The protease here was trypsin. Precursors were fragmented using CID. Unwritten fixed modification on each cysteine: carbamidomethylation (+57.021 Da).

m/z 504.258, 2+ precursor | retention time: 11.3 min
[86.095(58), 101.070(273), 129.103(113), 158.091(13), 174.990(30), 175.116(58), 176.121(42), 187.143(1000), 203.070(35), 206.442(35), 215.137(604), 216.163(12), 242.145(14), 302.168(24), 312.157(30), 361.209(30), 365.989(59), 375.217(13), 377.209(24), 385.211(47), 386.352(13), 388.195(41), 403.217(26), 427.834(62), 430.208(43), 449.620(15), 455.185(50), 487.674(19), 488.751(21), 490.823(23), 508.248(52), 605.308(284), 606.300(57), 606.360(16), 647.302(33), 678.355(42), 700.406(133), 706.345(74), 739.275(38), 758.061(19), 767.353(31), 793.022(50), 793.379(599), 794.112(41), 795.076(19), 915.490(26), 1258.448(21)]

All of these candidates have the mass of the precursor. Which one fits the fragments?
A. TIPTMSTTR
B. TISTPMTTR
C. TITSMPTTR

B (TISTPMTTR). Matched b and y ions per candidate: 4 for A, 9 for B and 6 for C.

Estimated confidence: 0.99
What each peak is: [(86.095, "L/I immonium"), (158.091, "y1-NH3"), (175.116, "y1"), (187.143, "a2"), (215.137, "b2"), (302.168, "b3"), (375.217, "a4"), (377.209, "y3"), (385.211, "b4-H2O"), (388.195, "y7-H2O²⁺"), (403.217, "b4"), (508.248, "y4"), (605.308, "y5"), (706.345, "y6"), (793.379, "y7")]